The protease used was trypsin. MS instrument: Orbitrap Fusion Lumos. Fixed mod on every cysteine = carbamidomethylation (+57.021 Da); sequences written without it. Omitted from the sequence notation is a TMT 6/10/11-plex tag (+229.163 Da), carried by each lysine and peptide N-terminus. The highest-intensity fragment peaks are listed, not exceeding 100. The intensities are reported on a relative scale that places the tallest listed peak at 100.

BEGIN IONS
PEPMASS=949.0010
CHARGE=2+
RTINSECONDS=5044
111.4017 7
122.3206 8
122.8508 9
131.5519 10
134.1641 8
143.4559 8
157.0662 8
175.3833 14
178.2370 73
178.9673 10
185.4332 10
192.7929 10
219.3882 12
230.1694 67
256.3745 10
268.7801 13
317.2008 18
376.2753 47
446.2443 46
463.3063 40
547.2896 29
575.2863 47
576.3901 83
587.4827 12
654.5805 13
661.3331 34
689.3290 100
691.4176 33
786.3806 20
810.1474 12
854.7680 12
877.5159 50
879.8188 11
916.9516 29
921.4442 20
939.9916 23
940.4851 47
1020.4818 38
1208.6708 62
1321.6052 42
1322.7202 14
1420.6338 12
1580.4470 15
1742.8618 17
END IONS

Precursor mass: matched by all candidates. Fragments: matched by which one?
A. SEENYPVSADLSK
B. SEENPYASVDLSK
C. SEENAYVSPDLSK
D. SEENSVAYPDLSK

Selected: B, SEENPYASVDLSK.

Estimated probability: 99%
Matched peaks: 689.33 is b4 | 576.39 is y3 | 230.17 is cleaved tag | 1208.67 is y9 | 877.52 is y6 | 575.29 is b3 | 940.49 is prec-NH3^2 | 376.28 is y1 | 446.24 is b2 | 1321.61 is b10 | 463.31 is y2 | 1020.48 is b7 | 661.33 is a4 | 691.42 is y4 | 547.29 is a3 | 939.99 is prec-H2O^2 | 786.38 is b5 | 317.20 is b1 | 1322.72 is y10